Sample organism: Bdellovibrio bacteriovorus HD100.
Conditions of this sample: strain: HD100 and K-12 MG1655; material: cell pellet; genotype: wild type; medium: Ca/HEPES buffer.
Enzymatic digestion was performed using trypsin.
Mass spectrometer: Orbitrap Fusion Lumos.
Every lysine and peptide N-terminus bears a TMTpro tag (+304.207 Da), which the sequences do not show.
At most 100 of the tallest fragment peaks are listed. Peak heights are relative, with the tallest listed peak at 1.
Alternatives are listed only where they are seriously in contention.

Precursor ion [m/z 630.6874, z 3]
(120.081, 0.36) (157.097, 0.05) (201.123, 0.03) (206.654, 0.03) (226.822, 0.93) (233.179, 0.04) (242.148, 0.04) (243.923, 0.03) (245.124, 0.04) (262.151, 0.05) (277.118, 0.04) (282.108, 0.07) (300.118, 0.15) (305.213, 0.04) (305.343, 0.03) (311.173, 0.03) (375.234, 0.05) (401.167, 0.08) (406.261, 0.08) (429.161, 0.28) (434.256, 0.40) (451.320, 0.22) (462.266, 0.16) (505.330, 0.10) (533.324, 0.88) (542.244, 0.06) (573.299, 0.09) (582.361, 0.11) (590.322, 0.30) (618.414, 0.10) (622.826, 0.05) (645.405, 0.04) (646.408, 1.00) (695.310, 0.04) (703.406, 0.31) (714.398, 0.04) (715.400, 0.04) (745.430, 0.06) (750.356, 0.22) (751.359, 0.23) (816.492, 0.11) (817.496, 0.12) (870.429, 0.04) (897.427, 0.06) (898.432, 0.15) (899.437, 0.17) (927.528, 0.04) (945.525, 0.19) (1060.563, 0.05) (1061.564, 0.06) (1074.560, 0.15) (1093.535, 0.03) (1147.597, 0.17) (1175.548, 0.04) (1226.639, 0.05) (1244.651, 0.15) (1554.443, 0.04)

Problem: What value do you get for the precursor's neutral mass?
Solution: 1889.040 Da [(m/z − 1.00728) × 3].

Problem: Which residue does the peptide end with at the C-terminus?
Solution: Arginine (R).

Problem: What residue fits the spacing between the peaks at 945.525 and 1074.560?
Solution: It works out to 129.035, which fits glutamate (E) (residue mass 129.043).

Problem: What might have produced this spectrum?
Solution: EVIPSDELLQSLSR (confident)

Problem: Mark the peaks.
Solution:
* 262.151 = y2+
* 375.234 = y3+
* 462.266 = y4+
* 590.322 = y5+
* 703.406 = y6+
* 816.492 = y7+
* 1060.563 = y9+
* 1147.597 = y10+
* 1244.651 = y11+
* 622.826 = y11++
* 434.256 = b1+
* 533.324 = b2+
* 646.408 = b3+
* 945.525 = b6+
* 1074.560 = b7+
* 245.124 = y2-NH3+
* 573.299 = y5-NH3+
* 1226.639 = y11-H2O+
* 406.261 = a1+
* 505.330 = a2+
* 618.414 = a3+
* 201.123 = SL internal
* 242.148 = LQ internal
* 282.108 = PSD-H2O internal
* 300.118 = PSD internal
* 429.161 = PSDE internal
* 542.244 = PSDEL internal
* 305.213 = intact tag
* 817.496 = y7+ isotope
* 1061.564 = y9+ isotope

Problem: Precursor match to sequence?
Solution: By calculation the m/z is 630.6883, which means an error of -1.4 ppm.

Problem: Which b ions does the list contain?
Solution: b1, b2, b3, b6 and b7.

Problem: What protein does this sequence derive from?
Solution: Putative periplasmic protein YcbB (ycbB, Q6MNQ8), residues 406 to 419.